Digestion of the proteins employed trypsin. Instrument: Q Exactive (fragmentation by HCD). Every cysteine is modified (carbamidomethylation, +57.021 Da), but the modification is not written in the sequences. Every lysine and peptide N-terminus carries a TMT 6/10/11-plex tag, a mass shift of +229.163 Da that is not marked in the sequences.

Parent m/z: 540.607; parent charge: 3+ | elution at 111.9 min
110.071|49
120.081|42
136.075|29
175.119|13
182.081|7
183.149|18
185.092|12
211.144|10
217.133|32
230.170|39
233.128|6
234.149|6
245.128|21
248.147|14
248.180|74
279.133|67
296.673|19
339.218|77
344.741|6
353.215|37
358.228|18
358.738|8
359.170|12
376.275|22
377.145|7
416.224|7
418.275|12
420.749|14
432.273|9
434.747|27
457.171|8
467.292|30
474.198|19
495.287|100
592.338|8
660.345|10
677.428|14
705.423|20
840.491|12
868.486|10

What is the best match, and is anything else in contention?
AGHPLYPFNDPY
Confidence: 99%

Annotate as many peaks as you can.
182.081	y1
279.133	y2
358.228	b2
495.287	b3
248.147	b3++
592.338	b4
296.673	b4++
705.423	b5
353.215	b5++
868.486	b6
434.747	b6++
467.292	a3
677.428	a5
840.491	a6
183.149	internal PL-CO
211.144	internal PL
217.133	internal PF-CO
245.128	internal PF
359.170	internal PFN
377.145	internal FND
474.198	internal PFND
110.071	H immonium
120.081	F immonium
136.075	Y immonium
230.170	whole tag

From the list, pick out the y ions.
y1 and y2.

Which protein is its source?
Aldo-keto reductase family 1 member A1 (Akr1a1, Q9JII6), residues 314 to 325.